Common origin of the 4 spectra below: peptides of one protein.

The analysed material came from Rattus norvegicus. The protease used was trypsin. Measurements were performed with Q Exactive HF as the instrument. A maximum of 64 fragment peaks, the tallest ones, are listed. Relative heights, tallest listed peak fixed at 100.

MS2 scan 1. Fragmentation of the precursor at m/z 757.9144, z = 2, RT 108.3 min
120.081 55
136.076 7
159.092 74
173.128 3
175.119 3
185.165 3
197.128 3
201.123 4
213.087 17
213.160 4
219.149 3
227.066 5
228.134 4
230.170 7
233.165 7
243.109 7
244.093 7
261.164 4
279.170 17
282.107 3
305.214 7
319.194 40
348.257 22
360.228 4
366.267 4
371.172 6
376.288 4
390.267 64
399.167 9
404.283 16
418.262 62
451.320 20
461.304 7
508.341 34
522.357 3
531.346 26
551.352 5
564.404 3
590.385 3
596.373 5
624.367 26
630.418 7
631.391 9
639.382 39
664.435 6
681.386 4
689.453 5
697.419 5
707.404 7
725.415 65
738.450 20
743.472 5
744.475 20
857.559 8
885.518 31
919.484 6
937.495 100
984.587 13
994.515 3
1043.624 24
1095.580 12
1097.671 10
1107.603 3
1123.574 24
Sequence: (tmtpro)-VGYTPDWIFL, 99%
Fragment assignments:
120.081 55 imm(F)
136.076 7 imm(Y)
159.092 74 imm(W)
173.128 3 unassigned
175.119 3 unassigned
185.165 3 unassigned
197.128 3 unassigned
201.123 4 unassigned
213.087 17 int PD
213.160 4 unassigned
219.149 3 unassigned
227.066 5 unassigned
228.134 4 unassigned
230.170 7 unassigned
233.165 7 unassigned
243.109 7 unassigned
244.093 7 unassigned
261.164 4 unassigned
279.170 17 y_2
282.107 3 unassigned
305.214 7 whole tag
319.194 40 unassigned
348.257 22 unassigned
360.228 4 unassigned
366.267 4 unassigned
371.172 6 unassigned
376.288 4 a_1
390.267 64 unassigned
399.167 9 int PDW
404.283 16 b_1
418.262 62 unassigned
451.320 20 unassigned
461.304 7 b_2
508.341 34 unassigned
522.357 3 unassigned
531.346 26 unassigned
551.352 5 unassigned
564.404 3 unassigned
590.385 3 unassigned
596.373 5 a_3
624.367 26 b_3
630.418 7 unassigned
631.391 9 unassigned
639.382 39 unassigned
664.435 6 unassigned
681.386 4 unassigned
689.453 5 unassigned
697.419 5 a_4
707.404 7 b_4-H2O
725.415 65 b_4
738.450 20 unassigned
743.472 5 unassigned
744.475 20 unassigned
857.559 8 unassigned
885.518 31 unassigned
919.484 6 b_6-H2O
937.495 100 b_6
984.587 13 unassigned
994.515 3 unassigned
1043.624 24 unassigned
1095.580 12 a_7
1097.671 10 unassigned
1107.603 3 unassigned
1123.574 24 b_7

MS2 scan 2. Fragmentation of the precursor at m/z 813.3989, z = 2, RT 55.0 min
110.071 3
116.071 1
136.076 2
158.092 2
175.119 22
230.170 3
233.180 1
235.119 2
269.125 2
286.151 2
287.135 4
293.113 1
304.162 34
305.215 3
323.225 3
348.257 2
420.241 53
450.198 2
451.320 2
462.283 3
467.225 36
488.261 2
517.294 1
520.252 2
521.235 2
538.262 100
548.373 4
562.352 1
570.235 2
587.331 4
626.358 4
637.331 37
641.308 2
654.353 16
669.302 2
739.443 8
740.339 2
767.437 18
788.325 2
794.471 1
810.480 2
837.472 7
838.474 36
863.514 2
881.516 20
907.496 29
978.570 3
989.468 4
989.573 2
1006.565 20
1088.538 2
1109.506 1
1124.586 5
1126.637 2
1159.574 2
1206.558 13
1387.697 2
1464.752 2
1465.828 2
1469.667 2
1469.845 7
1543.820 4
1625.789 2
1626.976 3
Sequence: (tmtpro)-DPHLAC(triox)VAYER, 90%
Fragment assignments:
110.071 3 imm(H)
116.071 1 unassigned
136.076 2 imm(Y)
158.092 2 y_1-NH3
175.119 22 y_1
230.170 3 unassigned
233.180 1 unassigned
235.119 2 int PH
269.125 2 unassigned
286.151 2 y_2-H2O
287.135 4 y_2-NH3
293.113 1 int YE
304.162 34 y_2
305.215 3 whole tag
323.225 3 unassigned
348.257 2 unassigned
420.241 53 b_1
450.198 2 y_3-NH3
451.320 2 unassigned
462.283 3 unassigned
467.225 36 y_3
488.261 2 unassigned
517.294 1 b_2
520.252 2 y_4-H2O
521.235 2 y_4-NH3
538.262 100 y_4
548.373 4 unassigned
562.352 1 unassigned
570.235 2 int PHLAC(triox)
587.331 4 unassigned
626.358 4 a_3
637.331 37 y_5
641.308 2 unassigned
654.353 16 b_3
669.302 2 int PHLAC(triox)V
739.443 8 a_4
740.339 2 unassigned
767.437 18 b_4
788.325 2 y_6
794.471 1 unassigned
810.480 2 a_5
837.472 7 unassigned
838.474 36 b_5
863.514 2 unassigned
881.516 20 unassigned
907.496 29 unassigned
978.570 3 unassigned
989.468 4 b_6
989.573 2 unassigned
1006.565 20 unassigned
1088.538 2 b_7
1109.506 1 y_9
1124.586 5 unassigned
1126.637 2 unassigned
1159.574 2 b_8
1206.558 13 y_10
1387.697 2 unassigned
1464.752 2 unassigned
1465.828 2 unassigned
1469.667 2 unassigned
1469.845 7 unassigned
1543.820 4 unassigned
1625.789 2 precursor
1626.976 3 unassigned

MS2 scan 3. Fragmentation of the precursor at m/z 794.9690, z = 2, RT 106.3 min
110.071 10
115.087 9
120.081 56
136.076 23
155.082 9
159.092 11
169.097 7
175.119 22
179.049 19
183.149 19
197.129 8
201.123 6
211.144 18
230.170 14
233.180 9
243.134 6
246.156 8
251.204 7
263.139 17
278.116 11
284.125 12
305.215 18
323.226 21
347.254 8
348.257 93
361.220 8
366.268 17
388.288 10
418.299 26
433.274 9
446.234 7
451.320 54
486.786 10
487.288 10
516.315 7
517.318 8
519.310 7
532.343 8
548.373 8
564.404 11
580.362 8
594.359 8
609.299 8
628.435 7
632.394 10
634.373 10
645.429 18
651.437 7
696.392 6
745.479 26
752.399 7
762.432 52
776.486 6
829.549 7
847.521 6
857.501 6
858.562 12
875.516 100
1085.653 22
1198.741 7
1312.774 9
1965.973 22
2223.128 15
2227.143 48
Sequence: (tmtpro)-LTDQLPLIIVC(cam), 99%
Fragment assignments:
110.071 10 unassigned
115.087 9 unassigned
120.081 56 unassigned
136.076 23 unassigned
155.082 9 unassigned
159.092 11 unassigned
169.097 7 unassigned
175.119 22 unassigned
179.049 19 y_1
183.149 19 unassigned
197.129 8 unassigned
201.123 6 unassigned
211.144 18 unassigned
230.170 14 unassigned
233.180 9 unassigned
243.134 6 unassigned
246.156 8 unassigned
251.204 7 unassigned
263.139 17 unassigned
278.116 11 y_2
284.125 12 unassigned
305.215 18 whole tag
323.226 21 unassigned
347.254 8 unassigned
348.257 93 unassigned
361.220 8 unassigned
366.268 17 unassigned
388.288 10 unassigned
418.299 26 b_1
433.274 9 unassigned
446.234 7 unassigned
451.320 54 unassigned
486.786 10 unassigned
487.288 10 unassigned
516.315 7 unassigned
517.318 8 unassigned
519.310 7 unassigned
532.343 8 unassigned
548.373 8 unassigned
564.404 11 unassigned
580.362 8 unassigned
594.359 8 unassigned
609.299 8 unassigned
628.435 7 unassigned
632.394 10 unassigned
634.373 10 b_3
645.429 18 unassigned
651.437 7 unassigned
696.392 6 unassigned
745.479 26 unassigned
752.399 7 unassigned
762.432 52 b_4
776.486 6 unassigned
829.549 7 unassigned
847.521 6 a_5
857.501 6 b_5-H2O
858.562 12 unassigned
875.516 100 b_5
1085.653 22 b_7
1198.741 7 b_8
1312.774 9 unassigned
1965.973 22 unassigned
2223.128 15 unassigned
2227.143 48 unassigned

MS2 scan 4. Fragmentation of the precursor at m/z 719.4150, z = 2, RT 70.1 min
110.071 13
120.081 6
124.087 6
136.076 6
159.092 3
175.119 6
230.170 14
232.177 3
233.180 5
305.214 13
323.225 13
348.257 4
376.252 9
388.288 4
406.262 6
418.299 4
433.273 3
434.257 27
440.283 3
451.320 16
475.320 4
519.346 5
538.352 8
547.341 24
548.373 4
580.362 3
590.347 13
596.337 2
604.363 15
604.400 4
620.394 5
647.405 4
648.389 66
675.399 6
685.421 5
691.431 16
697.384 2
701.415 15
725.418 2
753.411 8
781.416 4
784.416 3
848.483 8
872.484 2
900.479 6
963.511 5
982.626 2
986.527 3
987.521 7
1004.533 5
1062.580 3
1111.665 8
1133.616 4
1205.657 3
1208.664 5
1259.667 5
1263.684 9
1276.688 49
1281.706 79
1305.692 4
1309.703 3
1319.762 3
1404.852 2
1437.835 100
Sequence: (tmtpro)-AVN(deam)YFSK(tmtpro), 99%
Fragment assignments:
110.071 13 unassigned
120.081 6 imm(F)
124.087 6 unassigned
136.076 6 imm(Y)
159.092 3 unassigned
175.119 6 unassigned
230.170 14 unassigned
232.177 3 unassigned
233.180 5 unassigned
305.214 13 whole tag
323.225 13 unassigned
348.257 4 a_1
376.252 9 b_1
388.288 4 unassigned
406.262 6 unassigned
418.299 4 unassigned
433.273 3 unassigned
434.257 27 unassigned
440.283 3 unassigned
451.320 16 y_1
475.320 4 b_2
519.346 5 unassigned
538.352 8 y_2
547.341 24 unassigned
548.373 4 unassigned
580.362 3 unassigned
590.347 13 b_3
596.337 2 unassigned
604.363 15 unassigned
604.400 4 unassigned
620.394 5 unassigned
647.405 4 unassigned
648.389 66 unassigned
675.399 6 unassigned
685.421 5 y_3
691.431 16 unassigned
697.384 2 unassigned
701.415 15 unassigned
725.418 2 a_4
753.411 8 b_4
781.416 4 unassigned
784.416 3 unassigned
848.483 8 y_4
872.484 2 a_5
900.479 6 b_5
963.511 5 y_5
982.626 2 unassigned
986.527 3 unassigned
987.521 7 unassigned
1004.533 5 unassigned
1062.580 3 y_6
1111.665 8 unassigned
1133.616 4 unassigned
1205.657 3 unassigned
1208.664 5 unassigned
1259.667 5 unassigned
1263.684 9 unassigned
1276.688 49 unassigned
1281.706 79 unassigned
1305.692 4 unassigned
1309.703 3 unassigned
1319.762 3 unassigned
1404.852 2 unassigned
1437.835 100 unassigned

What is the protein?
Clathrin heavy chain 1 (Cltc, P11442).